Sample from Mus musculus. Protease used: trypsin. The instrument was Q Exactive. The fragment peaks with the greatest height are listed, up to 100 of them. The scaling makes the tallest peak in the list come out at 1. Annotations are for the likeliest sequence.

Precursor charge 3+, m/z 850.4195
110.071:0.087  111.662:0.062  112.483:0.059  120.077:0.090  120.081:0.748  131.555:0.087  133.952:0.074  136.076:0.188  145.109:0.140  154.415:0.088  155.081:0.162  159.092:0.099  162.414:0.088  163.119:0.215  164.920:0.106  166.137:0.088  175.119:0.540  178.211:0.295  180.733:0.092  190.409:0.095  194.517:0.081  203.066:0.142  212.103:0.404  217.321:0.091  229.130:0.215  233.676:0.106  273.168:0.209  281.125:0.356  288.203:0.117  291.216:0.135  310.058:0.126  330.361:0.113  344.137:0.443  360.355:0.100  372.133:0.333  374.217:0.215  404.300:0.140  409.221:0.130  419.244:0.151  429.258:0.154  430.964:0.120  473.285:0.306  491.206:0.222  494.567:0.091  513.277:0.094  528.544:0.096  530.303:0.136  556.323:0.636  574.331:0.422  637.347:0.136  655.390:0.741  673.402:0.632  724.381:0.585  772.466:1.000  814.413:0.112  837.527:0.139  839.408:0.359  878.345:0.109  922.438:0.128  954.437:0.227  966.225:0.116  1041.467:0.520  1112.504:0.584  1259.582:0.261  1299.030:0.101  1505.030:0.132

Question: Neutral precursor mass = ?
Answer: 2548.237 Da; that is (m/z − 1.00728) times 3.

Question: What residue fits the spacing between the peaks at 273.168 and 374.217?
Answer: Observed difference: 101.049. Matching residue: threonine (T). Residue mass: 101.048.

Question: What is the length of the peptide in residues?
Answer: Peptide length = 22 residues.

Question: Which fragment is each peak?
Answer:
- imm. F, 120.081
- intact tag, 145.109
- internal PG, 155.081
- y1, 175.119
- internal SD, 203.066
- internal PGG, 212.103
- b1, 273.168
- y2, 288.203
- internal PGGC[+57.0215], 372.133
- b2, 374.217
- y3, 419.244
- b3, 473.285
- b4-H2O, 556.323
- b4, 574.331
- y5, 637.347
- b5-H2O, 655.390
- b5, 673.402
- y6, 724.381
- b6, 772.466
- y7, 839.408
- y8, 954.437
- y9, 1041.467
- y10, 1112.504
- y11, 1259.582

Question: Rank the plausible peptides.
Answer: [+144.1021]-QTVTVVPGGC[+57.0215]FFASDDSFAMIR (prob. 0.90)

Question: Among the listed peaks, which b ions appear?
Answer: b1, b2, b3, b4, b5 and b6.

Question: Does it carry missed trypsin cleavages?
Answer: None present.